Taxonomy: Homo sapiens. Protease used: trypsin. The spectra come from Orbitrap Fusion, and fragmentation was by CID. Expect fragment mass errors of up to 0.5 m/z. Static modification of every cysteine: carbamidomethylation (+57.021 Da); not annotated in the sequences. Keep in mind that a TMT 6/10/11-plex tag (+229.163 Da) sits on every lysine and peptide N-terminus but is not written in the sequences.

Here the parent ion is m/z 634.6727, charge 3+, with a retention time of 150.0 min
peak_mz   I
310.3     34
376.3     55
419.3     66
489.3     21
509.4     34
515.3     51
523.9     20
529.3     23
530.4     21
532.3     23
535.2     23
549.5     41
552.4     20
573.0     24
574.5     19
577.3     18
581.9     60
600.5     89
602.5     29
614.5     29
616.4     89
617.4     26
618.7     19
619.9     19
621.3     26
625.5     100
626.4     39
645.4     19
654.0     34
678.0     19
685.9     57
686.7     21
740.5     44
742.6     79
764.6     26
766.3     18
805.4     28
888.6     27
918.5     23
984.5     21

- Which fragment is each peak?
  y(3) 419.3; y(4) 532.3; b(7) 2+ or a(3) 549.5; y(9)-H2O 2+ 573.0; b(3) 577.3; y(9) 2+ 581.9; y(5) 645.4; b(9) 2+ 685.9; b(4) 740.5; b(10) 2+ 742.6; y(6) 805.4; y(7) 918.5; b(6) 984.5

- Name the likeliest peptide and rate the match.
  FSLYPFLCLLDER 99%

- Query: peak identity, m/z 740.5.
  The identity of the m/z 740.5 peak is b(4): the first 4 residues (FSLY), charge 1+.

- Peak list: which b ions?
  b3, b4, b6, b9 and b10.

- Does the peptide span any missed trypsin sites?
  None were missed.

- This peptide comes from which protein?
  DNA-directed RNA polymerase, mitochondrial (POLRMT, O00411), residues 465 to 477.